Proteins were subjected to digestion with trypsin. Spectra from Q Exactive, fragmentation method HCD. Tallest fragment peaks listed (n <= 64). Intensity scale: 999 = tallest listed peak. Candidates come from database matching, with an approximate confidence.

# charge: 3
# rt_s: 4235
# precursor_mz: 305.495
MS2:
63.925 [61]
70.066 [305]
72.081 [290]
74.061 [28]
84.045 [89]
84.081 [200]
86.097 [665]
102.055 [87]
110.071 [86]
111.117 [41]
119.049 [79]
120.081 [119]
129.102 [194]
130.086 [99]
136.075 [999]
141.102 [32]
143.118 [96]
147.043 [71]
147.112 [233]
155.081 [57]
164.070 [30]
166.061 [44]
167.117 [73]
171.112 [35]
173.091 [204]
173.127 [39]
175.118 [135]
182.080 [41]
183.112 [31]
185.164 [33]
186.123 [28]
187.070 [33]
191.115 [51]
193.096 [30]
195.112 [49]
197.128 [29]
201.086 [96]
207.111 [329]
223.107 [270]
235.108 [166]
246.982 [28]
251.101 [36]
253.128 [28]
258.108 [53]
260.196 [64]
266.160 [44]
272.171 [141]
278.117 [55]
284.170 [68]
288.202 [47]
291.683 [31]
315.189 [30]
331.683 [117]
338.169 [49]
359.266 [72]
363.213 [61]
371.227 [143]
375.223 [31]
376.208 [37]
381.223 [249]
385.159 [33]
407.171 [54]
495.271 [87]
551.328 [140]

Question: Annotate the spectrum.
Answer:
y1 +K: 147.11
y1++: 74.06
y2 +H: 284.17
y3 +P: 381.22
y3++: 191.12
y5 +GL: 551.33
y7++ +AE: 376.21
b2 +YA: 235.11
y1-H2O: 129.10
y1-NH3: 130.09
y2-H2O: 266.16
y3-H2O: 363.21
y6-H2O++: 331.68
a2: 207.11
int(GL-CO): 143.12
int(GL): 171.11
int(AE-CO): 173.09
int(EG): 187.07
int(AE): 201.09
int(AEG): 258.11
imm(P): 70.07
imm(E-H2O): 84.05
imm(K-NH3): 84.08
imm(L/I): 86.10
imm(E): 102.06
imm(H): 110.07
imm(Y): 136.08

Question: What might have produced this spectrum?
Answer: YAEGLPHK
Probability correct: 99%

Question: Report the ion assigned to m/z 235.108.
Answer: m/z 235.108 is identified as b2, representing the first 2 residues (YA), charge 1+.

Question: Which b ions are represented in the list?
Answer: b2.

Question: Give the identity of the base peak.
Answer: m/z 136.075, ion imm(Y), the immonium ion of tyrosine.

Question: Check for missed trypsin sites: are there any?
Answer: None.